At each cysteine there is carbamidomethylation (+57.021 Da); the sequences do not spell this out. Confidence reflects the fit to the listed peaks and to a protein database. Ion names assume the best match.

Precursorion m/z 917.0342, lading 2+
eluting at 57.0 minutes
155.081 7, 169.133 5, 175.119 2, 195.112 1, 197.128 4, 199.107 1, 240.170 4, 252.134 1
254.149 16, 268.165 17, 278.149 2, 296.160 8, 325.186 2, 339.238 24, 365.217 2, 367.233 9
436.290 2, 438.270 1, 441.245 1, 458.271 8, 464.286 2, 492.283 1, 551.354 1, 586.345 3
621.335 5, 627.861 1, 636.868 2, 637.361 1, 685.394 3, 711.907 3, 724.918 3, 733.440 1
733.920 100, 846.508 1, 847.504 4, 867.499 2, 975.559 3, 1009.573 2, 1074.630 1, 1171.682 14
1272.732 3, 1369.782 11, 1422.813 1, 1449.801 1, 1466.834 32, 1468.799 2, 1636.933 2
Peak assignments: {"internal PG": 155.081, "a2": 169.133, "y1": 175.119, "internal PP": 195.112, "b2": 197.128, "internal PT": 199.107, "b3": 254.149, "internal PGL": 268.165, "internal PPT-18": 278.149, "internal PPT": 296.160, "internal PVQ": 325.186, "a4": 339.238, "internal PGLP": 365.217, "b4": 367.233, "a5": 436.290, "internal PVQL": 438.270, "y4-17": 441.245, "y4": 458.271, "b5": 464.286, "internal PPTPV": 492.283, "internal PVQLL": 551.354, "y10^2+": 586.345, "y5": 621.335, "y11-18^2+": 627.861, "y11^2+": 636.868, "y12^2+": 685.394, "y13-18^2+": 724.918, "y13^2+": 733.920, "y7": 847.504, "y16^2+": 867.499, "y8": 975.559, "y9": 1074.630, "y10": 1171.682, "y11": 1272.732, "y12": 1369.782, "y13-17": 1449.801, "y13": 1466.834, "y15": 1636.933}
Suggested sequence: VPGLPPTPVQLLYPVSR
Estimated confidence: 0.99
Competing matches: -
PTMs: none | Molecular formula: C87H141N21O22 | Order taken from the database: P14-S16

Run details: Experimental condition: run type: standard. The peptide ions were fragmented by HCD. Material: synthetic peptides.